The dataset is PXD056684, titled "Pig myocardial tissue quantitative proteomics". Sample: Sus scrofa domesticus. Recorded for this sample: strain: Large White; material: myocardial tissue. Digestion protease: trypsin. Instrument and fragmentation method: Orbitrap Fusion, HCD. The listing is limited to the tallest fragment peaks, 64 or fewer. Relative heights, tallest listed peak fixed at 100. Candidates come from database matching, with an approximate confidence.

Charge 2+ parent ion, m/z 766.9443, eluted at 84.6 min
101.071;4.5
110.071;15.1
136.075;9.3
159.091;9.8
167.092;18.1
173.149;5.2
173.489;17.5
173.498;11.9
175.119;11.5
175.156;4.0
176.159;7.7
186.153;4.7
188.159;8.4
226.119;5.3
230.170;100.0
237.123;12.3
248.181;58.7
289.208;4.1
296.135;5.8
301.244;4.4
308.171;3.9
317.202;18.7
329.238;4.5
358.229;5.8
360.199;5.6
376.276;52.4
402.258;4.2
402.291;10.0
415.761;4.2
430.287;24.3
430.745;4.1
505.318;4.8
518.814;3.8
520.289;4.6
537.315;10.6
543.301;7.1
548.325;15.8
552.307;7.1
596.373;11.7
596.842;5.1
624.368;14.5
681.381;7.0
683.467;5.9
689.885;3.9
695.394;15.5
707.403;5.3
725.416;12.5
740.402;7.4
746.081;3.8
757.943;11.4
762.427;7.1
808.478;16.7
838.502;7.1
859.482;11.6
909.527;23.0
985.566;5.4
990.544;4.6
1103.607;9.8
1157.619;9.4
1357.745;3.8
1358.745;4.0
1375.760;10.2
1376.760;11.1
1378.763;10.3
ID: (+229.16)-SIH(+57.02)TLFGDK(+229.16) (75%); (+229.16)-SLH(+57.02)TLFGDK(+229.16) (15%)
The sequence fits with Ile and with Leu.
Measured neutral mass: 1531.874 Da
Peak assignments (top candidate): immonium H (110.071) | intact tag (230.170) | a1 (289.208) | b1 (317.202) | y1 (376.276) | a2 (402.291) | b2 (430.287) | y7-H2O(2+) (543.301) | y3 (548.325) | y7(2+) (552.307) | a3 (596.373) | b3 (624.368) | y4 (695.394) | b4-H2O (707.403) | b4 (725.416) | prec-H2O(2+) (757.943) | y5 (808.478) | b5 (838.502) | y6 (909.527) | b6 (985.566) | y7 (1103.607) | b8 (1157.619)